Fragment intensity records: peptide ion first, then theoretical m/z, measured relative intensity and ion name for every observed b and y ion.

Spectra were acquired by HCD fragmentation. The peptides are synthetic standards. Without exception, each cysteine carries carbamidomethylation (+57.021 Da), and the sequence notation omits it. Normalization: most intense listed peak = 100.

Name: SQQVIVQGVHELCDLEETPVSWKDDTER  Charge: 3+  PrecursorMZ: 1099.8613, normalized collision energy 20
```
• 175.12|19 y1
• 216.10|39 b2
• 344.16|51 b3
• 405.21|32 y3
• 443.22|76 b4
• 556.31|62 b5
• 616.80|60 y10^2
• 655.38|50 b6
• 667.32|56 y11^2
• 783.44|27 b7
• 796.37|21 y13^2
• 797.39|18 b14^2
• 852.91|35 y14^2
• 918.45|20 b16^2
• 949.44|28 y7
• 982.97|18 b17^2
• 1033.50|65 b18^2
• 1036.47|41 y8
• 1046.98|24 y17^2
• 1111.50|22 y18^2
• 1180.03|43 y19^2
• 1232.59|66 y10
• 1258.07|89 y21^2
• 1322.10|37 y22^2
• 1371.64|100 y23^2
• 1428.18|75 y24^2
• 1447.19|18 b25^2
• 1477.71|35 y25^2
• 1478.74|27 b13
• 1562.23|29 b27^2
• 1593.77|19 b14
```

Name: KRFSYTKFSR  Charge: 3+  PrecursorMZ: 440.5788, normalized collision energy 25
```
• 175.12|8 y1
• 205.11|2 y3^2
• 262.15|13 y2
• 269.16|11 y4^2
• 319.68|15 y5^2
• 341.69|6 b5^2
• 392.21|8 b6^2
• 409.22|100 y3
• 456.26|39 b7^2
• 518.27|3 y8^2
• 519.30|4 b4
• 529.79|7 b8^2
• 537.31|47 y4
• 596.32|4 y9^2
• 638.36|21 y5
• 682.37|15 b5
• 783.41|19 b6
• 801.43|4 y6
```

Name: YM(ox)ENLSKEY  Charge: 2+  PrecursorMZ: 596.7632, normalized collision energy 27
```
• 182.08|39 y1
• 311.11|57 b2
• 439.22|28 y3
• 440.15|19 b3
• 441.70|3 b7^2
• 506.23|51 b8^2
• 515.23|20 y8^2
• 526.25|45 y4
• 554.19|16 b4
• 639.33|15 y5
• 667.28|26 b5
• 753.38|26 y6
• 754.31|11 b6
• 882.40|100 b7
• 882.42|100 y7
• 1011.45|24 b8
• 1029.46|21 y8
```

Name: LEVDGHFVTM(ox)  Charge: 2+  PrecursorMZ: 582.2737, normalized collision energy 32
```
• 166.05|54 y1
• 243.13|100 b2
• 267.10|63 y2
• 342.20|2 b3
• 366.17|2 y3
• 399.69|1 b7^2
• 449.23|1 b8^2
• 461.21|1 y8^2
• 499.75|1 b9^2
• 513.24|6 y4
• 514.25|1 b5
• 650.30|4 y5
• 651.31|12 b6
• 707.32|8 y6
• 798.38|15 b7
• 822.35|13 y7
• 897.45|8 b8
• 921.41|25 y8
• 998.49|2 b9
• 1050.46|6 y9
```

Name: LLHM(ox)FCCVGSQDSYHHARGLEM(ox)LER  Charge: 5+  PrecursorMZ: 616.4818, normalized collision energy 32
```
• 175.12|37 y1
• 227.18|12 b2
• 329.67|7 b5^2
• 364.23|13 b3
• 409.69|11 b6^2
• 455.57|6 y11^3
• 489.70|11 b7^2
• 511.27|17 b4
• 538.93|12 y13^3
• 545.79|13 y9^2
• 564.28|6 y4
• 577.27|24 y14^3
• 619.96|12 y15^3
• 648.97|23 y16^3
• 658.34|17 b5
• 667.98|100 y17^3
• 682.85|25 y11^2
• 701.00|17 y18^3
• 764.38|14 y12^2
• 807.89|20 y13^2
• 818.37|23 b6
• 865.41|32 y14^2
• 929.44|10 y15^2
• 978.40|14 b7
• 1001.46|23 y17^2
```

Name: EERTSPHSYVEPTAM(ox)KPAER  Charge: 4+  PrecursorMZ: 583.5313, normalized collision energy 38
```
• 175.12|15 y1
• 236.63|8 y4^2
• 300.68|4 y5^2
• 304.16|2 y2
• 350.67|3 b6^2
• 363.16|1 b9^3
• 374.19|2 y6^2
• 375.20|6 y3
• 409.71|3 y7^2
• 415.19|1 b3
• 419.20|14 b7^2
• 462.71|24 b8^2
• 472.25|100 y4
• 508.76|8 y9^2
• 544.24|17 b9^2
• 573.28|3 y10^2
• 593.78|21 b10^2
• 600.35|18 y5
• 603.27|21 b5
• 658.30|36 b11^2
• 747.38|6 y6
• 757.35|4 b13^2
• 792.87|2 b14^2
• 818.42|6 y7
• 837.38|6 b7
• 919.47|2 y8
• 924.42|2 b8
• 1016.52|4 y9
• 1087.48|2 b9
• 1186.55|2 b10
• 1315.59|6 b11
```